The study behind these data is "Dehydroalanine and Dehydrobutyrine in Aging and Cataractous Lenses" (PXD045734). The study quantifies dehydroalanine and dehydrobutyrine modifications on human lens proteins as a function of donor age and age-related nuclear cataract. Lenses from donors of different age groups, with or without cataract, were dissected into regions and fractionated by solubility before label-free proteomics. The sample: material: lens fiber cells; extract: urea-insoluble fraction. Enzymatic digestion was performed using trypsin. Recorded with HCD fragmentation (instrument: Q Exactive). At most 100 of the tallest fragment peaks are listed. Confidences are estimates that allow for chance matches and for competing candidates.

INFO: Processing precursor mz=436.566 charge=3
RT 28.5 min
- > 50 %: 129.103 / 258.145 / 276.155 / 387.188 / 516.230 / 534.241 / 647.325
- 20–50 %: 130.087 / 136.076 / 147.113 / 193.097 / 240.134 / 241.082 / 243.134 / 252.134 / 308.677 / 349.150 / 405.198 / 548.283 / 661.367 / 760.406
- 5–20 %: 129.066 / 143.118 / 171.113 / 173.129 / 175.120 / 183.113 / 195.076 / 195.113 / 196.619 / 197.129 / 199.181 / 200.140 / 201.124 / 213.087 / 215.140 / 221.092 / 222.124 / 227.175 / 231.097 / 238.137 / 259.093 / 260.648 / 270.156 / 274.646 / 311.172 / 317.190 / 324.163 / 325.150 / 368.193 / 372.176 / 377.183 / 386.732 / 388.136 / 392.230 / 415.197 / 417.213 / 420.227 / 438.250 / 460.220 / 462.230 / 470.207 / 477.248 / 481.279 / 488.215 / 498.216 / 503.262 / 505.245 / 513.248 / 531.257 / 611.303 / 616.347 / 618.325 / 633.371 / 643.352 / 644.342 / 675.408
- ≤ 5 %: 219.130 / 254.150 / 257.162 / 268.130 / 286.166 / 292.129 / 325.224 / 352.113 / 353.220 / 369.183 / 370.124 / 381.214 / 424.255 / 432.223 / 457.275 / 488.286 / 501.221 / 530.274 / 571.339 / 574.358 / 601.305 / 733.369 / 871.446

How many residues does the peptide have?
11 residues.

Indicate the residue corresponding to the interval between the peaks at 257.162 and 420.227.
The residue matching the gap of 163.065 is tyrosine (Y), residue mass 163.063.

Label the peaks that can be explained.
y_1-H2O = 129.103, y_1-NH3 = 130.087, immonium Y = 136.076, y_1 = 147.113, b_2-NH3 = 183.113, int(GY-CO) = 193.097, int(LL-CO) = 199.181, b_2 = 200.140, int(LE-CO) = 215.140, int(GY) = 221.092, int(LL) = 227.175, int(EE-CO) = 231.097, b_3-NH3 = 240.134, int(EE-H2O) = 241.082, int(LE) = 243.134, b_3 = 257.162, y_2-H2O = 258.145, int(EE) = 259.093, b_5^2+ = 274.646, y_2 = 276.155, int(YQ) = 292.129, y_5^2+ = 324.163, int(GYQ) = 349.150, int(EEE-H2O) = 370.124, int(LEE) = 372.176, y_3-H2O = 387.188, int(EEE) = 388.136, a_4 = 392.230, y_3 = 405.198, b_4 = 420.227, int(KGYQ) = 477.248, int(LEEE) = 501.221, y_4-H2O = 516.230, b_5-H2O = 530.274, b_5-NH3 = 531.257, y_4 = 534.241, b_5 = 548.283, a_6 = 633.371, b_6-H2O = 643.352, b_6-NH3 = 644.342, y_5 = 647.325, b_6 = 661.367, y_6 = 760.406, y_7-NH3 = 871.446

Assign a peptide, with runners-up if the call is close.
AKGYQLLEEEK (prob. 99%)

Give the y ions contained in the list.
y1, y2, y3, y4, y5 and y6.